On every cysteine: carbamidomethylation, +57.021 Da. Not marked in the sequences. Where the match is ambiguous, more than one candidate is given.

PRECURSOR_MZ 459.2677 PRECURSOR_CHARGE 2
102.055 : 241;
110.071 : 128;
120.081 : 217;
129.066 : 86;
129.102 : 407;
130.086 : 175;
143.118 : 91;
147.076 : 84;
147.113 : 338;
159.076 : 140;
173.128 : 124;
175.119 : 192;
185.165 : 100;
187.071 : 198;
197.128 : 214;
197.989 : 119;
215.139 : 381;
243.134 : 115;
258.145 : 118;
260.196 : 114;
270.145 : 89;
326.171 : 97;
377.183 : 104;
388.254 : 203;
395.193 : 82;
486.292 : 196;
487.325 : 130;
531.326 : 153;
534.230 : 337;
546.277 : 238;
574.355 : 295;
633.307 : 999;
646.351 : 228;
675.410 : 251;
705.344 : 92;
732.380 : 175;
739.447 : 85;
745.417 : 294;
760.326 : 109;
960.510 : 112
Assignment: ELTSVLQK
Reliability: near certain
Modified residues: none; Elemental formula: C40H72N10O14; Calculated monoisotopic mass: 916.5229 Da; Precursor mass error: -2.3 ppm; Matched intensity: 35%; Bonds covered: 5 of 7; Species: Schistosoma mansoni; Precursor neutral mass: 916.521 Da; Stretches of unproven order: E1-L2, L6-Q7
Labelled peaks: 102.055: a1; 129.102: y1-H2O; 130.086: y1-NH3; 147.113: y1; 215.139: a2; 243.134: b2; 258.145: y2-NH3; 326.171: b3-H2O; 388.254: y3; 487.325: y4; 574.355: y5; 675.410: y6
Probable second peptide in the scan: SSLESQVDDLKR/3 at m/z 459.57, with 175.119: y1; 531.326: y4; 646.351: y5; 745.417: y6; 960.510: y8

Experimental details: The sample analysed here came from Schistosoma mansoni. Sample details: material: esophageal fragment of adult worm; time: adult, 45 days after mouse infection. Proteins were digested with trypsin. Measured on Q Exactive HF.